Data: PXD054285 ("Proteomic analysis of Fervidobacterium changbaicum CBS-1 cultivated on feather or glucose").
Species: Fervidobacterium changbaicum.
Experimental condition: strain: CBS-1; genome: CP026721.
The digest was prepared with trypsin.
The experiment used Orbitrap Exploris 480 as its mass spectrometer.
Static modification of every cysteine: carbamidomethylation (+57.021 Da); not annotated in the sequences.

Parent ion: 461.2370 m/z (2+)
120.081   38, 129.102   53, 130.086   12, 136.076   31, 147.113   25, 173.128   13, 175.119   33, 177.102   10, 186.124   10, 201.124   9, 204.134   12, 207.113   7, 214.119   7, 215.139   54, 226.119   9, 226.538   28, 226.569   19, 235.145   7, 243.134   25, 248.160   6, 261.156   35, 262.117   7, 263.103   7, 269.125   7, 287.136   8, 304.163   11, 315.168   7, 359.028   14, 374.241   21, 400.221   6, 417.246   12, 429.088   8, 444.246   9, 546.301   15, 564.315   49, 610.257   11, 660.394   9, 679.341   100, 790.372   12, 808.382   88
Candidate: IEDFIER - near certain
Elemental formula: C41H64N10O14
Monoisotopic mass: 920.4603 Da
Precursor mass error: -1.0 ppm
Cleavages seen: 6 of 6
Protein: GTPase Der (der, A0AAE5XBE9)
Species: Fervidobacterium changbaicum
Precursor neutral mass: 920.459 Da
Stretches of unproven order: none
Explained peaks: 175.119 is y1 +R, 304.163 is y2 +E, 417.246 is y3 +I, 564.315 is y4 +F, 679.341 is y5 +D, 808.382 is y6 +E, 243.134 is b2 +IE, 287.136 is y2-NH3, 400.221 is y3-NH3, 546.301 is y4-H2O, 790.372 is y6-H2O, 215.139 is a2, 263.103 is int DF, 120.081 is F immonium